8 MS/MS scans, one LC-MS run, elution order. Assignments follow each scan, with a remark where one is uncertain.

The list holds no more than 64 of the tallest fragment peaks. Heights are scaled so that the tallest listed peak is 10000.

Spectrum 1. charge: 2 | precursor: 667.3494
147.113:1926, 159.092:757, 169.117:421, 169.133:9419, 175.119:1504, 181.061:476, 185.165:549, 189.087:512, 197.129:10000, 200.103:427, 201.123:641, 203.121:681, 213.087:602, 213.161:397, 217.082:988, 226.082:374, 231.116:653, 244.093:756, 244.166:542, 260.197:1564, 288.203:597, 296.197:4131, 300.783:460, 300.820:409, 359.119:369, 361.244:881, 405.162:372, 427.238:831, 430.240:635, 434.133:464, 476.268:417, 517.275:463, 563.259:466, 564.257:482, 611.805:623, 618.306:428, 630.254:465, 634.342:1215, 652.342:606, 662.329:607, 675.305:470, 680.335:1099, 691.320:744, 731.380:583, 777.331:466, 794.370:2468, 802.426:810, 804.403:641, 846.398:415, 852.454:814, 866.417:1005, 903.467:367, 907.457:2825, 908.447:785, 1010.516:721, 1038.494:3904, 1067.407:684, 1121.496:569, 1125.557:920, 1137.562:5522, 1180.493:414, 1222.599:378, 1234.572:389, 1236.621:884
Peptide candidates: {"PVVMLC(+57.02)GTDTIK": "99%"}
Stretches of unproven order: G7-T8
Assignments:
147.113:1926 y1, 159.092:757 unknown, 169.117:421 unknown, 169.133:9419 a2, 175.119:1504 unknown, 181.061:476 unknown, 185.165:549 unknown, 189.087:512 internal-TD-CO, 197.129:10000 b2, 200.103:427 unknown, 201.123:641 unknown, 203.121:681 internal-VM-CO, 213.087:602 unknown, 213.161:397 unknown, 217.082:988 internal-TD, 226.082:374 unknown, 231.116:653 internal-VM, 244.093:756 unknown, 244.166:542 unknown, 260.197:1564 y2, 288.203:597 unknown, 296.197:4131 b3, 300.783:460 unknown, 300.820:409 unknown, 359.119:369 unknown, 361.244:881 y3, 405.162:372 internal-MLC(+57.02), 427.238:831 b4, 430.240:635 unknown, 434.133:464 internal-C(+57.02)GTD, 476.268:417 y4, 517.275:463 unknown, 563.259:466 unknown, 564.257:482 unknown, 611.805:623 unknown, 618.306:428 unknown, 630.254:465 unknown, 634.342:1215 y6, 652.342:606 unknown, 662.329:607 unknown, 675.305:470 unknown, 680.335:1099 unknown, 691.320:744 unknown, 731.380:583 unknown, 777.331:466 unknown, 794.370:2468 y7, 802.426:810 unknown, 804.403:641 unknown, 846.398:415 unknown, 852.454:814 unknown, 866.417:1005 unknown, 903.467:367 unknown, 907.457:2825 y8, 908.447:785 unknown, 1010.516:721 unknown, 1038.494:3904 y9, 1067.407:684 unknown, 1121.496:569 unknown, 1125.557:920 unknown, 1137.562:5522 y10, 1180.493:414 unknown, 1222.599:378 unknown, 1234.572:389 unknown, 1236.621:884 y11

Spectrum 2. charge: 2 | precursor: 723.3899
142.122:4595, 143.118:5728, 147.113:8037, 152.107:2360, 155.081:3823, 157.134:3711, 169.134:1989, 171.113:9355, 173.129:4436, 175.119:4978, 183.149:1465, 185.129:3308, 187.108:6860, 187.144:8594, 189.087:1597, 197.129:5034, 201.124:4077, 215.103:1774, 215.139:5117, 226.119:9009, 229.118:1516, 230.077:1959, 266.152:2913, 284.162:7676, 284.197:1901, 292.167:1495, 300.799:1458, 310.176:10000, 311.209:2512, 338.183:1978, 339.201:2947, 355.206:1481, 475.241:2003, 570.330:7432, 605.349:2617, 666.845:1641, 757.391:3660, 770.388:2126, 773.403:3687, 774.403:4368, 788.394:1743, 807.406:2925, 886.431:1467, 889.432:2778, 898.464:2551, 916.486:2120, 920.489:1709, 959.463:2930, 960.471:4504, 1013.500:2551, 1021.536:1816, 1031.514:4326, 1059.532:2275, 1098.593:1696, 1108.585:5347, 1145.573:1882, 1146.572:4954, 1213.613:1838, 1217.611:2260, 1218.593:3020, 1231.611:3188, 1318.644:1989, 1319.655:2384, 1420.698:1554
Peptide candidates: {"LTSIDKW(+31.99)FLYK": "90%"}
Source protein: Carbamoyl-phosphate synthase [ammonia], mitochondrial (Cps1, P07756) | Stretches of unproven order: S3-I4, F8-L9
Assignments:
142.122:4595 unknown, 143.118:5728 unknown, 147.113:8037 y1, 152.107:2360 unknown, 155.081:3823 unknown, 157.134:3711 unknown, 169.134:1989 unknown, 171.113:9355 unknown, 173.129:4436 unknown, 175.119:4978 unknown, 183.149:1465 unknown, 185.129:3308 unknown, 187.108:6860 unknown, 187.144:8594 a2, 189.087:1597 unknown, 197.129:5034 b2-H2O, 201.124:4077 unknown, 215.103:1774 unknown, 215.139:5117 b2, 226.119:9009 unknown, 229.118:1516 unknown, 230.077:1959 unknown, 266.152:2913 unknown, 284.162:7676 b3-H2O, 284.197:1901 unknown, 292.167:1495 y2-H2O, 300.799:1458 unknown, 310.176:10000 y2, 311.209:2512 unknown, 338.183:1978 unknown, 339.201:2947 unknown, 355.206:1481 unknown, 475.241:2003 unknown, 570.330:7432 y4, 605.349:2617 unknown, 666.845:1641 y10++, 757.391:3660 unknown, 770.388:2126 unknown, 773.403:3687 unknown, 774.403:4368 unknown, 788.394:1743 y5, 807.406:2925 unknown, 886.431:1467 unknown, 889.432:2778 unknown, 898.464:2551 unknown, 916.486:2120 y6, 920.489:1709 unknown, 959.463:2930 unknown, 960.471:4504 unknown, 1013.500:2551 y7-H2O, 1021.536:1816 unknown, 1031.514:4326 y7, 1059.532:2275 unknown, 1098.593:1696 unknown, 1108.585:5347 unknown, 1145.573:1882 unknown, 1146.572:4954 unknown, 1213.613:1838 y9-H2O, 1217.611:2260 unknown, 1218.593:3020 unknown, 1231.611:3188 unknown, 1318.644:1989 unknown, 1319.655:2384 unknown, 1420.698:1554 unknown

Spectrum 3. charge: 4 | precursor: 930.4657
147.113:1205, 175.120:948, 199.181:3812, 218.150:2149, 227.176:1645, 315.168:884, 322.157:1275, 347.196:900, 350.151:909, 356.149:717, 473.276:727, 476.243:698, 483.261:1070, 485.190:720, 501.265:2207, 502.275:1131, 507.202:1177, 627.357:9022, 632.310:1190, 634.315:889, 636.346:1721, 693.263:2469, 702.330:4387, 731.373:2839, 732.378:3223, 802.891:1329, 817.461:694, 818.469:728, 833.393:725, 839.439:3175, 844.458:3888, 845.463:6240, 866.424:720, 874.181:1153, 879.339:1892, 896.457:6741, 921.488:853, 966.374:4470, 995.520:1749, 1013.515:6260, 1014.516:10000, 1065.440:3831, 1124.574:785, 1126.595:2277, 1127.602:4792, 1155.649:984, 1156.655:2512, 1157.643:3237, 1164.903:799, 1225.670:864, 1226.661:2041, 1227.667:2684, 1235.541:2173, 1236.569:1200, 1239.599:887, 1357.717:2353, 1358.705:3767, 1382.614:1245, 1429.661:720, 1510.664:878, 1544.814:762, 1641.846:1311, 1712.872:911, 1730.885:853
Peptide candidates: {"ILPSVSHKPFASIDQGHINHN(+0.98)WDEVGPDPNQLR": "30%", "ILPSVSHKPFASIDQGHIN(+0.98)HNWDEVGPDPNQLR": "30%", "ILPSVSHKPFASIDQ(+0.98)GHINHNWDEVGPDPNQLR": "10%", "ILPSVSHKPFASIDQGHINHNWDEVGPDPNQLR via the M+1 peak": "10%", "other": "20%"}
Assignments, assuming the first:
147.113:1205 unknown, 175.120:948 y1, 199.181:3812 a2, 218.150:2149 unknown, 227.176:1645 b2, 315.168:884 unknown, 322.157:1275 unknown, 347.196:900 unknown, 350.151:909 unknown, 356.149:717 unknown, 473.276:727 unknown, 476.243:698 unknown, 483.261:1070 unknown, 485.190:720 unknown, 501.265:2207 unknown, 502.275:1131 unknown, 507.202:1177 unknown, 627.357:9022 y5, 632.310:1190 unknown, 634.315:889 unknown, 636.346:1721 internal-PSVSHK, 693.263:2469 unknown, 702.330:4387 unknown, 731.373:2839 unknown, 732.378:3223 unknown, 802.891:1329 unknown, 817.461:694 unknown, 818.469:728 unknown, 833.393:725 unknown, 839.439:3175 y7, 844.458:3888 unknown, 845.463:6240 unknown, 866.424:720 unknown, 874.181:1153 unknown, 879.339:1892 unknown, 896.457:6741 y8, 921.488:853 unknown, 966.374:4470 unknown, 995.520:1749 y9, 1013.515:6260 unknown, 1014.516:10000 unknown, 1065.440:3831 unknown, 1124.574:785 y10, 1126.595:2277 unknown, 1127.602:4792 unknown, 1155.649:984 unknown, 1156.655:2512 unknown, 1157.643:3237 unknown, 1164.903:799 y31+++, 1225.670:864 unknown, 1226.661:2041 unknown, 1227.667:2684 unknown, 1235.541:2173 unknown, 1236.569:1200 unknown, 1239.599:887 y11, 1357.717:2353 unknown, 1358.705:3767 unknown, 1382.614:1245 unknown, 1429.661:720 unknown, 1510.664:878 unknown, 1544.814:762 unknown, 1641.846:1311 unknown, 1712.872:911 unknown, 1730.885:853 unknown

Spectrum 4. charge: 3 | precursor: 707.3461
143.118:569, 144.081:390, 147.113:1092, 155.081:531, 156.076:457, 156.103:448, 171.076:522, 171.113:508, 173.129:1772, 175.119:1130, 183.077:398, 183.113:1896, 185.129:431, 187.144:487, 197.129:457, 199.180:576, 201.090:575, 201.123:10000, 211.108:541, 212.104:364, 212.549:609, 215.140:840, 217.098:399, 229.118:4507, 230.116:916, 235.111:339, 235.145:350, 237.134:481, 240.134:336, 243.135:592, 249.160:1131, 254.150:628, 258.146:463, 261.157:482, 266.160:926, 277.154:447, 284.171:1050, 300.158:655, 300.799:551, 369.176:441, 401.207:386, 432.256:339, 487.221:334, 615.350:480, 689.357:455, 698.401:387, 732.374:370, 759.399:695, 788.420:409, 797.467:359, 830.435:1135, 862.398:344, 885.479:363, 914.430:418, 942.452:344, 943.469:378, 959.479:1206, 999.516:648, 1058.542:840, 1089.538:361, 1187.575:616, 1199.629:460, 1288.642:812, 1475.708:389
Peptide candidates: {"DLASLEAMTEVEAGSPENKK via the M+1 peak": "99%"}
Source protein: RNA uridylyltransferase (Tut7, A0A8I6GE00) | Stretches of unproven order: D1-L2, S4-M8, G14-S15, P16-K19
Assignments:
143.118:569 unknown, 144.081:390 unknown, 147.113:1092 y1, 155.081:531 unknown, 156.076:457 unknown, 156.103:448 unknown, 171.076:522 unknown, 171.113:508 unknown, 173.129:1772 unknown, 175.119:1130 unknown, 183.077:398 unknown, 183.113:1896 unknown, 185.129:431 internal-LA, 187.144:487 unknown, 197.129:457 unknown, 199.180:576 unknown, 201.090:575 unknown, 201.123:10000 a2, 211.108:541 b2-H2O, 212.104:364 unknown, 212.549:609 unknown, 215.140:840 internal-LE-CO, 217.098:399 unknown, 229.118:4507 b2, 230.116:916 unknown, 235.111:339 unknown, 235.145:350 unknown, 237.134:481 unknown, 240.134:336 unknown, 243.135:592 internal-LE, 249.160:1131 unknown, 254.150:628 unknown, 258.146:463 unknown, 261.157:482 unknown, 266.160:926 unknown, 277.154:447 unknown, 284.171:1050 unknown, 300.158:655 b3, 300.799:551 unknown, 369.176:441 b4-H2O, 401.207:386 unknown, 432.256:339 unknown, 487.221:334 unknown, 615.350:480 y5, 689.357:455 unknown, 698.401:387 unknown, 732.374:370 unknown, 759.399:695 y7, 788.420:409 unknown, 797.467:359 unknown, 830.435:1135 y8, 862.398:344 unknown, 885.479:363 unknown, 914.430:418 b9-H2O, 942.452:344 y9-NH3, 943.469:378 unknown, 959.479:1206 y9, 999.516:648 unknown, 1058.542:840 y10, 1089.538:361 unknown, 1187.575:616 y11, 1199.629:460 unknown, 1288.642:812 y12, 1475.708:389 unknown

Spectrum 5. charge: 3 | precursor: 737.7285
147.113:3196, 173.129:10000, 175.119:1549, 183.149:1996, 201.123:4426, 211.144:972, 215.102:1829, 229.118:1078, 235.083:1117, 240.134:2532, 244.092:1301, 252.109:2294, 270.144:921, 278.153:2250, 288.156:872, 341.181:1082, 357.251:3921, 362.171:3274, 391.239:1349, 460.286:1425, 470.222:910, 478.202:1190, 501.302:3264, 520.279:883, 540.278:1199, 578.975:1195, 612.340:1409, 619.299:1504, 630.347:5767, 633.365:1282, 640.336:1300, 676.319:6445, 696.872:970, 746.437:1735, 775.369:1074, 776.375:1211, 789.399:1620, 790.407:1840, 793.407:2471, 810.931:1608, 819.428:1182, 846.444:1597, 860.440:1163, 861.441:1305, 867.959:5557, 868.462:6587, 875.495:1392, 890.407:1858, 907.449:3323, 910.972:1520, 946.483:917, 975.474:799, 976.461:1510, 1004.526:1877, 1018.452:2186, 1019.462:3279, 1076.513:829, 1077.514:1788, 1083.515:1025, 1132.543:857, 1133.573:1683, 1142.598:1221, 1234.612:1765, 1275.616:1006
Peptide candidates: {"VDFLPPIGVENREPADATIR via the M+2 peak": "90%"}
Stretches of unproven order: V1-D2, P6-E10, N11-A15, T18-I19
Assignments:
147.113:3196 unknown, 173.129:10000 unknown, 175.119:1549 y1, 183.149:1996 unknown, 201.123:4426 unknown, 211.144:972 unknown, 215.102:1829 b2, 229.118:1078 unknown, 235.083:1117 unknown, 240.134:2532 unknown, 244.092:1301 unknown, 252.109:2294 unknown, 270.144:921 unknown, 278.153:2250 unknown, 288.156:872 y5++, 341.181:1082 unknown, 357.251:3921 unknown, 362.171:3274 b3, 391.239:1349 unknown, 460.286:1425 y4, 470.222:910 unknown, 478.202:1190 unknown, 501.302:3264 unknown, 520.279:883 unknown, 540.278:1199 unknown, 578.975:1195 unknown, 612.340:1409 unknown, 619.299:1504 unknown, 630.347:5767 unknown, 633.365:1282 unknown, 640.336:1300 unknown, 676.319:6445 unknown, 696.872:970 unknown, 746.437:1735 unknown, 775.369:1074 unknown, 776.375:1211 unknown, 789.399:1620 unknown, 790.407:1840 unknown, 793.407:2471 unknown, 810.931:1608 y15-NH3++, 819.428:1182 y15++, 846.444:1597 unknown, 860.440:1163 unknown, 861.441:1305 unknown, 867.959:5557 y16++, 868.462:6587 y16++ isotope, 875.495:1392 unknown, 890.407:1858 unknown, 907.449:3323 unknown, 910.972:1520 b17++, 946.483:917 unknown, 975.474:799 unknown, 976.461:1510 unknown, 1004.526:1877 unknown, 1018.452:2186 unknown, 1019.462:3279 unknown, 1076.513:829 unknown, 1077.514:1788 unknown, 1083.515:1025 unknown, 1132.543:857 unknown, 1133.573:1683 unknown, 1142.598:1221 y10, 1234.612:1765 unknown, 1275.616:1006 unknown

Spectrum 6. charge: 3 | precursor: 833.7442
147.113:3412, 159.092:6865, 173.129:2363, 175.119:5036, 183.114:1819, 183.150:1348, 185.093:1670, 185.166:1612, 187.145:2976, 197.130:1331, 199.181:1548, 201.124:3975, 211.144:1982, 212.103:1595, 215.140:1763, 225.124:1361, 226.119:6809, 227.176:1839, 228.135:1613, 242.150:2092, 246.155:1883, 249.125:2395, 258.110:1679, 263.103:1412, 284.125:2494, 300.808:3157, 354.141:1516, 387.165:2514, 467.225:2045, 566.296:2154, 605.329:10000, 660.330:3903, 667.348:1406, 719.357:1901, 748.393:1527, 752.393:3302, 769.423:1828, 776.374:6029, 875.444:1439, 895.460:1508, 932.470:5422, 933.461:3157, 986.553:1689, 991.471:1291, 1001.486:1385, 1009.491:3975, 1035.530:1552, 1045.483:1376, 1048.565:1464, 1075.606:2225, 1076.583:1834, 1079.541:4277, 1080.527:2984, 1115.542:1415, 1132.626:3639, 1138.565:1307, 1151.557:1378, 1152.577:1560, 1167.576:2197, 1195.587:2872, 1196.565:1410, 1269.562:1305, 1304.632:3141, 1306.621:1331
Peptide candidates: {"TN(+0.98)HLVTVEGGWPQFGVGAEIC(+57.02)AR": "95%"}
Source protein: Pyruvate dehydrogenase E1 component subunit beta, mitochondrial (Pdhb, P49432) | Stretches of unproven order: T1-H3, V7-E8, P12-Q13, A18-C21
Assignments:
147.113:3412 unknown, 159.092:6865 imm(W), 173.129:2363 unknown, 175.119:5036 y1, 183.114:1819 unknown, 183.150:1348 unknown, 185.093:1670 unknown, 185.166:1612 unknown, 187.145:2976 unknown, 197.130:1331 unknown, 199.181:1548 unknown, 201.124:3975 unknown, 211.144:1982 unknown, 212.103:1595 unknown, 215.140:1763 unknown, 225.124:1361 unknown, 226.119:6809 unknown, 227.176:1839 unknown, 228.135:1613 internal-VGA, 242.150:2092 unknown, 246.155:1883 y2, 249.125:2395 unknown, 258.110:1679 internal-GAE, 263.103:1412 unknown, 284.125:2494 unknown, 300.808:3157 unknown, 354.141:1516 b3, 387.165:2514 unknown, 467.225:2045 b4, 566.296:2154 b5, 605.329:10000 unknown, 660.330:3903 unknown, 667.348:1406 b6, 719.357:1901 y6, 748.393:1527 b7-H2O, 752.393:3302 unknown, 769.423:1828 unknown, 776.374:6029 y7, 875.444:1439 y8, 895.460:1508 b8, 932.470:5422 y9, 933.461:3157 unknown, 986.553:1689 unknown, 991.471:1291 b10-H2O, 1001.486:1385 unknown, 1009.491:3975 b10, 1035.530:1552 unknown, 1045.483:1376 unknown, 1048.565:1464 unknown, 1075.606:2225 unknown, 1076.583:1834 unknown, 1079.541:4277 y10, 1080.527:2984 unknown, 1115.542:1415 unknown, 1132.626:3639 unknown, 1138.565:1307 unknown, 1151.557:1378 unknown, 1152.577:1560 unknown, 1167.576:2197 unknown, 1195.587:2872 b11, 1196.565:1410 unknown, 1269.562:1305 unknown, 1304.632:3141 y12, 1306.621:1331 unknown

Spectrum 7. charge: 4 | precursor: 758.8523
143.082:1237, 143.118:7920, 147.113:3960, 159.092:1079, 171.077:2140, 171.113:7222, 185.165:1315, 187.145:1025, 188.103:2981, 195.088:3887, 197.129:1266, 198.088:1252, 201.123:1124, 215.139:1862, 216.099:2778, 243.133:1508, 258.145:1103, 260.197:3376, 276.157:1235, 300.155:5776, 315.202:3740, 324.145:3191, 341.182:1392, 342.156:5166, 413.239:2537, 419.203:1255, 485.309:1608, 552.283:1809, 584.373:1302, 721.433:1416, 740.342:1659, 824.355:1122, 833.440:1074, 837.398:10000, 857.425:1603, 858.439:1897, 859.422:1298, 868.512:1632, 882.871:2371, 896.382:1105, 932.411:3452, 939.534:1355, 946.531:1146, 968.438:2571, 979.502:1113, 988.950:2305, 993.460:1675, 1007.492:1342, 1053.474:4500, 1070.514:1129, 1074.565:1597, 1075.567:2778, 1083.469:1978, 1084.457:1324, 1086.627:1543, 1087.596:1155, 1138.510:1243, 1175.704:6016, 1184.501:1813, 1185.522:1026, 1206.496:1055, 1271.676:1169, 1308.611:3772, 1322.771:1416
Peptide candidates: {"NTLSLMHSC(+57.02)GM(+15.99)YDFSGQFAFHVGLPAK via the M+1 peak": "60%", "NTLSLM(+15.99)HSC(+57.02)GMYDFSGQFAFHVGLPAK via the M+1 peak": "30%"}
Assignments, assuming the first:
143.082:1237 unknown, 143.118:7920 unknown, 147.113:3960 y1, 159.092:1079 unknown, 171.077:2140 unknown, 171.113:7222 unknown, 185.165:1315 unknown, 187.145:1025 unknown, 188.103:2981 a2, 195.088:3887 unknown, 197.129:1266 unknown, 198.088:1252 b2-H2O, 201.123:1124 y2-NH3, 215.139:1862 unknown, 216.099:2778 b2, 243.133:1508 unknown, 258.145:1103 unknown, 260.197:3376 unknown, 276.157:1235 unknown, 300.155:5776 unknown, 315.202:3740 y3, 324.145:3191 unknown, 341.182:1392 unknown, 342.156:5166 unknown, 413.239:2537 unknown, 419.203:1255 unknown, 485.309:1608 y5, 552.283:1809 unknown, 584.373:1302 y6, 721.433:1416 y7, 740.342:1659 unknown, 824.355:1122 unknown, 833.440:1074 unknown, 837.398:10000 unknown, 857.425:1603 unknown, 858.439:1897 unknown, 859.422:1298 unknown, 868.512:1632 y8, 882.871:2371 unknown, 896.382:1105 unknown, 932.411:3452 unknown, 939.534:1355 y9, 946.531:1146 unknown, 968.438:2571 unknown, 979.502:1113 unknown, 988.950:2305 unknown, 993.460:1675 unknown, 1007.492:1342 unknown, 1053.474:4500 unknown, 1070.514:1129 unknown, 1074.565:1597 unknown, 1075.567:2778 unknown, 1083.469:1978 b10-H2O, 1084.457:1324 b10-NH3, 1086.627:1543 y10, 1087.596:1155 unknown, 1138.510:1243 unknown, 1175.704:6016 unknown, 1184.501:1813 unknown, 1185.522:1026 unknown, 1206.496:1055 unknown, 1271.676:1169 y12, 1308.611:3772 y23++, 1322.771:1416 unknown

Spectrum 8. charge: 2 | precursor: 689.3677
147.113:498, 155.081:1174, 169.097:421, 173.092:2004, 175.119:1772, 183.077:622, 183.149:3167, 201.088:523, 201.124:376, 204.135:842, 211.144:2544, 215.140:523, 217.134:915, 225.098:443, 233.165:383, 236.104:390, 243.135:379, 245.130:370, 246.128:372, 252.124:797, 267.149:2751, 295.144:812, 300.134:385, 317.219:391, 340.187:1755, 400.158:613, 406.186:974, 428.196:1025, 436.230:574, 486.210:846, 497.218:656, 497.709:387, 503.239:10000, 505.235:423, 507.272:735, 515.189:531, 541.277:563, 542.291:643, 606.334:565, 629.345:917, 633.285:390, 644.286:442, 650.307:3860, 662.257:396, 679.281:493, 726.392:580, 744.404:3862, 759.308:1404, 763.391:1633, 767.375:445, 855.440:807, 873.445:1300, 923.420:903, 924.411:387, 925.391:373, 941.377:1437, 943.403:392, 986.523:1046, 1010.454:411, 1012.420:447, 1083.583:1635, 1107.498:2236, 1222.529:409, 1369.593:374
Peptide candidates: {"FFPLEPW(+15.99)QIGK": "55%", "FFPLEP(+15.99)WQIGK": "20%", "other": "25%"}
Assignments, assuming the first:
147.113:498 y1, 155.081:1174 unknown, 169.097:421 unknown, 173.092:2004 unknown, 175.119:1772 unknown, 183.077:622 unknown, 183.149:3167 unknown, 201.088:523 unknown, 201.124:376 unknown, 204.135:842 y2, 211.144:2544 unknown, 215.140:523 unknown, 217.134:915 unknown, 225.098:443 unknown, 233.165:383 unknown, 236.104:390 unknown, 243.135:379 unknown, 245.130:370 unknown, 246.128:372 unknown, 252.124:797 unknown, 267.149:2751 a2, 295.144:812 b2, 300.134:385 unknown, 317.219:391 y3, 340.187:1755 internal-PLE, 400.158:613 unknown, 406.186:974 unknown, 428.196:1025 internal-PW(+15.99)Q, 436.230:574 unknown, 486.210:846 unknown, 497.218:656 unknown, 497.709:387 unknown, 503.239:10000 unknown, 505.235:423 unknown, 507.272:735 unknown, 515.189:531 unknown, 541.277:563 internal-PW(+15.99)QI, 542.291:643 y9++, 606.334:565 unknown, 629.345:917 unknown, 633.285:390 unknown, 644.286:442 unknown, 650.307:3860 unknown, 662.257:396 unknown, 679.281:493 unknown, 726.392:580 unknown, 744.404:3862 y6, 759.308:1404 unknown, 763.391:1633 unknown, 767.375:445 internal-PLEPW(+15.99)Q, 855.440:807 y7-H2O, 873.445:1300 y7, 923.420:903 unknown, 924.411:387 unknown, 925.391:373 unknown, 941.377:1437 unknown, 943.403:392 unknown, 986.523:1046 y8, 1010.454:411 unknown, 1012.420:447 unknown, 1083.583:1635 y9, 1107.498:2236 unknown, 1222.529:409 unknown, 1369.593:374 unknown

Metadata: The sample was taken from Rattus norvegicus. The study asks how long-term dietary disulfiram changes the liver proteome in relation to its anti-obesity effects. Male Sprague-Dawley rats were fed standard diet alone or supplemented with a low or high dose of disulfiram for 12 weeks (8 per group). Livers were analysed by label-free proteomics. Experimental condition: strain: Sprague-Dawley; material: liver; treatment: disulfiram; dose: 100 mg/kg body weight; medium: standard diet; time: 12 weeks. Cleavage enzyme: trypsin. The peptide ions were fragmented by HCD; the mass spectrometer was Q Exactive.